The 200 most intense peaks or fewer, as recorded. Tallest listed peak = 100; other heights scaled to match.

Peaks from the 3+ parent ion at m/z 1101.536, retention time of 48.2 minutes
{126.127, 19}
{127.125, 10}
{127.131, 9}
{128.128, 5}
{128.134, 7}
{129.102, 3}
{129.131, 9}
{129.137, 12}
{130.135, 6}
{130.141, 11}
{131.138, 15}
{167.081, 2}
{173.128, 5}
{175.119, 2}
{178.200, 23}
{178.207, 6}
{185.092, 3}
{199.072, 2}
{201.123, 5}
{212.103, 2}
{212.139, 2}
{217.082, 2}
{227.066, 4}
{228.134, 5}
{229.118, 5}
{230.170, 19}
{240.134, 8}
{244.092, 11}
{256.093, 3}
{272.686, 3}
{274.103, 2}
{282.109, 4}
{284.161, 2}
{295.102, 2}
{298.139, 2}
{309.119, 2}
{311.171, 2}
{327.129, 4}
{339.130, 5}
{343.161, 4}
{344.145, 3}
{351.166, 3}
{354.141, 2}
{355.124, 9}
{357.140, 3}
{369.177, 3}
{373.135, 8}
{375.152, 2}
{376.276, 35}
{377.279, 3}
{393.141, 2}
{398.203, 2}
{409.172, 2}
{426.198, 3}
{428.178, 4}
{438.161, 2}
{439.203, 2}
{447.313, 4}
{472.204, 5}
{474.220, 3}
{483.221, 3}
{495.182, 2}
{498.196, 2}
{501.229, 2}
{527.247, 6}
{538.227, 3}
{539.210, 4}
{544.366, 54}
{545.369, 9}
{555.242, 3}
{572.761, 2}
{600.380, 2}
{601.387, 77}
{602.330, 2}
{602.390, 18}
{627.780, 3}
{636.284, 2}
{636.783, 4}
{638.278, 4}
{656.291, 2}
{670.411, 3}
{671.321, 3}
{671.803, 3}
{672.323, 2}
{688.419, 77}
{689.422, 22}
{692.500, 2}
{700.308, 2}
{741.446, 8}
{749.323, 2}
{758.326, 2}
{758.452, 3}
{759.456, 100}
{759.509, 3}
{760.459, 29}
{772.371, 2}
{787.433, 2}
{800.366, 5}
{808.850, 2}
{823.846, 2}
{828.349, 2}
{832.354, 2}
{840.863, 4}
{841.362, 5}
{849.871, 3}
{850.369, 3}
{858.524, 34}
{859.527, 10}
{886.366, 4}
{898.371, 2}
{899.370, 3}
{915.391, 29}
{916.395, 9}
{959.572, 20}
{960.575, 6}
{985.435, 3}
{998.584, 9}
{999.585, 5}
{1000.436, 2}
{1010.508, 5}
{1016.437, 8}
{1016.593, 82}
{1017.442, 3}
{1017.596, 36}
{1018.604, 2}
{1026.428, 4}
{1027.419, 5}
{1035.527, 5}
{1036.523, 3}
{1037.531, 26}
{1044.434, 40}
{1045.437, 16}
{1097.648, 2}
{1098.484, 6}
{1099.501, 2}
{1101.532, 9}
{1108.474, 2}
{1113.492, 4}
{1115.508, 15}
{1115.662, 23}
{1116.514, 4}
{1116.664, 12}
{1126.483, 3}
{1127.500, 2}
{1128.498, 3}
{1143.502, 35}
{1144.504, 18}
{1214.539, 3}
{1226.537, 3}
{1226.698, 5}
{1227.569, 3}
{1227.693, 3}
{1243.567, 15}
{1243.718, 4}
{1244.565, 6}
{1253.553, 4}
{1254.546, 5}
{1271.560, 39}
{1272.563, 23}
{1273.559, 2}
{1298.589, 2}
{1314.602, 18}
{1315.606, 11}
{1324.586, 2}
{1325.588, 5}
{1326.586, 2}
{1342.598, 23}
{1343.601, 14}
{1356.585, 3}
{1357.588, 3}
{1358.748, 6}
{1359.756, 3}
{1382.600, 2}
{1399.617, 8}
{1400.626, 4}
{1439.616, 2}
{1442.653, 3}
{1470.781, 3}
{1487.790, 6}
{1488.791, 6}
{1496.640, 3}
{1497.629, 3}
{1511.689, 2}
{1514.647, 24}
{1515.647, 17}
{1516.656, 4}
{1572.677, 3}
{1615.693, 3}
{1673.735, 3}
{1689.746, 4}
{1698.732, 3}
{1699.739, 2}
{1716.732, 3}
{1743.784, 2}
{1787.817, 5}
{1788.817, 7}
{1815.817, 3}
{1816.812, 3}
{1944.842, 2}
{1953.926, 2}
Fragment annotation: 376.276 -> y1, 447.313 -> y2, 544.366 -> y3, 272.686 -> y3^2, 601.387 -> y4, 688.419 -> y5, 759.456 -> y6, 858.524 -> y7, 959.572 -> y8, 1016.593 -> y9, 1115.662 -> y10, 1243.718 -> y11, 1358.748 -> y12, 1487.790 -> y13, 671.321 -> b7, 800.366 -> b8, 915.391 -> b9, 1044.434 -> b10, 1143.502 -> b11, 1271.560 -> b12, 636.284 -> b12^2, 1342.598 -> b13, 671.803 -> b13^2, 1399.617 -> b14, 700.308 -> b14^2, 1514.647 -> b15, 1615.693 -> b16, 1716.732 -> b17, 1815.817 -> b18, 1944.842 -> b19, 670.411 -> y5-18, 741.446 -> y6-18, 998.584 -> y9-18, 1097.648 -> y10-18, 1226.698 -> y11-17, 498.196 -> b6-17, 898.371 -> b9-17, 1026.428 -> b10-18, 1126.483 -> b11-17, 1253.553 -> b12-18, 1324.586 -> b13-18, 1382.600 -> b14-17, 1496.640 -> b15-18, 1698.732 -> b17-18, 849.871 -> b17-18^2, 1214.539 -> b24-17^2, 772.371 -> a8, 1016.437 -> a10, 1115.508 -> a11, 1243.567 -> a12, 1314.602 -> a13, 1787.817 -> a18, 1101.532 -> precursor^3, 173.128 -> internal-TV-28, 199.072 -> internal-DT-18, 201.123 -> internal-TV, 217.082 -> internal-DT, 228.134 -> internal-VQ, 229.118 -> internal-EV, 244.092 -> internal-DQ, 256.093 -> internal-GDT-18, 274.103 -> internal-GDT, 343.161 -> internal-DQV, 344.145 -> internal-DEV, 355.124 -> internal-EDQ-18, 373.135 -> internal-EDQ, 375.152 -> internal-GDTT, 472.204 -> internal-DEVQ, 230.170 -> cleaved tag, 126.127 -> reporter, 127.125 -> reporter, 127.131 -> reporter, 128.128 -> reporter, 128.134 -> reporter, 129.131 -> reporter, 129.137 -> reporter, 130.135 -> reporter, 130.141 -> reporter, 131.138 -> reporter, 377.279 -> y1+i, 545.369 -> y3+i, 602.390 -> y4+i, 672.323 -> b7+i, 689.422 -> y5+i, 760.459 -> y6+i, 850.369 -> b17-18^2+i, 859.527 -> y7+i, 916.395 -> b9+i, 960.575 -> y8+i, 999.585 -> y9-18+i, 1017.442 -> a10+i, 1017.596 -> y9+i, 1018.604 -> y9+2i, 1045.437 -> b10+i, 1116.514 -> a11+i, 1116.664 -> y10+i, 1144.504 -> b11+i, 1227.693 -> y11-17+i, 1244.565 -> a12+i, 1254.546 -> b12-18+i, 1272.563 -> b12+i, 1273.559 -> b12+2i, 1315.606 -> a13+i, 1343.601 -> b13+i, 1359.756 -> y12+i, 1400.626 -> b14+i, 1488.791 -> y13+i, 1515.647 -> b15+i, 1516.656 -> b15+2i, 1699.739 -> b17-18+i, 1788.817 -> a18+i, 1816.812 -> b18+i
Candidate: GTGGNQREDEVQAGDTTVEDQVGTVASGPAK[+229.1629] (near certain)
Modifications: a TMT 6/10/11-plex tag on K31; Chemical formula: C131[13C]4H221N40[15N]O55; Calculated mass: 3301.5861 Da; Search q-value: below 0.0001; From protein: Leucine-rich repeat flightless-interacting protein 1 (Lrrfip1, Q3UZ39); Protein positions: 402-432; Taxon: Mus musculus; Neutral mass: 3301.586 Da; Order not fixed by the main ion series: G1-R7

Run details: Material from Mus musculus was analysed. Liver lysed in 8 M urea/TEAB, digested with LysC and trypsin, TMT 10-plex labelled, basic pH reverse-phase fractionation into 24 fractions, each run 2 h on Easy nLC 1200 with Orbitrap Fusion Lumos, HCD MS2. Sample conditions: run type: fraction series; material: liver; genotype: Hlcs floxed; time: 24 h fasted; tmt mix: eGFP-injected control and iCre-injected Hlcs liver knockout; fraction: 3. Enzyme: trypsin. For these measurements the instrument was Orbitrap Fusion Lumos and fragmentation was done by HCD.